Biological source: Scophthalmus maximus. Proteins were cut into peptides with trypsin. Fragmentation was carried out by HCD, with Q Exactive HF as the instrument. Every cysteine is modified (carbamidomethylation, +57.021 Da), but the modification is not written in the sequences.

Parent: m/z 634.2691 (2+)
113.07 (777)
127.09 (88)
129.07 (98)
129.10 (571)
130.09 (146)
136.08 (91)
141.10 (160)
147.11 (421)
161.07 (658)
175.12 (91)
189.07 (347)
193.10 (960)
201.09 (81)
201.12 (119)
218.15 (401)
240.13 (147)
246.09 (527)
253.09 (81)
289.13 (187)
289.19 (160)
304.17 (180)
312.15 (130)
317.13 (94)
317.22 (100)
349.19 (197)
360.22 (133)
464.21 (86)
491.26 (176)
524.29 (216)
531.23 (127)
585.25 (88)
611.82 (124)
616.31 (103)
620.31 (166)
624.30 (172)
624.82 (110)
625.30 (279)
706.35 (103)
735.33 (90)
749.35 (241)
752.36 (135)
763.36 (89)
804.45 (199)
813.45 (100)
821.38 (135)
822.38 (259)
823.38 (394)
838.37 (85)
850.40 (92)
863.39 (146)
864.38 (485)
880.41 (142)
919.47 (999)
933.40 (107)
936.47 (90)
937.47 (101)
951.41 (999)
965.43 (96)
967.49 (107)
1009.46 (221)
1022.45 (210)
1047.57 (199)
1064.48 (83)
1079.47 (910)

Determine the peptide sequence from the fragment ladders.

Neutral precursor mass: 1266.524 Da, from m/z 634.2691 at charge 2+.

The y series is read from the C-terminus and starts from water plus a proton (19.018):
y1 147.11: +128.09 = K
y2 218.15: +71.04 = A
y3 289.19: +71.04 = A
y4 360.22: +71.03 = A
y5 491.26: +131.04 = M
y6 620.31: +129.05 = E
y7 749.35: +129.04 = E
y8 864.38: +115.03 = D
y9 951.41: +87.03 = S
y10 1022.45: +71.04 = A
y11 1079.47: +57.02 = G
End of the y ladder to MH+: 188.06 = a gap that may be G + M, or S + T (this step gives no order)

b ions: N-terminus first, starting mass one proton (1.007):
b2 189.07: +188.06 = a gap that may be G + M, or S + T (this step gives no order)
b3 246.09: +57.02 = G
b4 317.13: +71.04 = A

From these steps alone: {188.06}GASDEEMAAAK.

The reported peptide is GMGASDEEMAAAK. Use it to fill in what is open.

188.06: GM, 188.062 by calculation
The whole peptide comes to 1266.522 Da, against 1266.524 measured.

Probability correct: 0.99
Peak annotations: [(129.07, "internal GA"), (129.10, "y1-H2O"), (130.09, "y1-NH3"), (147.11, "y1"), (161.07, "a2"), (189.07, "b2"), (201.12, "y2-NH3"), (218.15, "y2"), (246.09, "b3"), (289.13, "a4"), (289.19, "y3"), (317.13, "b4"), (360.22, "y4"), (491.26, "y5"), (531.23, "y11-H2O²⁺"), (620.31, "y6"), (749.35, "y7"), (864.38, "y8"), (933.40, "y9-H2O"), (951.41, "y9"), (1022.45, "y10"), (1079.47, "y11")]